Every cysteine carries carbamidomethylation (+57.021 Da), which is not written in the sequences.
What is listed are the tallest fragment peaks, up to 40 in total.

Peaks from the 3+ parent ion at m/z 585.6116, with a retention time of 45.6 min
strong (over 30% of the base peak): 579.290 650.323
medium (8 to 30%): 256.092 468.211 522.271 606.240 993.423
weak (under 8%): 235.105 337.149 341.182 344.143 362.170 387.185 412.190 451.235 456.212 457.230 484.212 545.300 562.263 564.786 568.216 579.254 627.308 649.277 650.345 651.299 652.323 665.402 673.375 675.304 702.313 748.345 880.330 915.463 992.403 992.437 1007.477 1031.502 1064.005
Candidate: GSEIDFVDELAGAEFR (prob. 99%)
Molecular formula: C77H115N19O28
Calculated mass: 1753.8159 Da
Precursor error: -1.7 ppm
Cleavages seen: 9 of 15
Protein match: HesB protein family (CCNA_02088, A0A0H3C9R3)
Neutral mass: 1753.813 Da
Stretches of unproven order: G1-I4, D8-E9, E14-R16
What each peak is:
b3-H2O: 256.09
internal VDE: 344.14
internal DFV: 362.17
b4: 387.19
y3: 451.24
internal VDEL: 457.23
b5-H2O: 484.21
y4: 522.27
y5-NH3: 562.26
y5: 579.29
y11(2+): 627.31
b6: 649.28
y6: 650.32
b7: 748.35
b9: 992.44
y9: 1007.48

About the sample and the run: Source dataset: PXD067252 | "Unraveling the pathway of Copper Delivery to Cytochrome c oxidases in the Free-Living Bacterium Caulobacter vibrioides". Sample: Caulobacter vibrioides NA1000. Experimental condition: strain: NA1000; material: whole cells. The digestion used trypsin. Run on timsTOF Pro.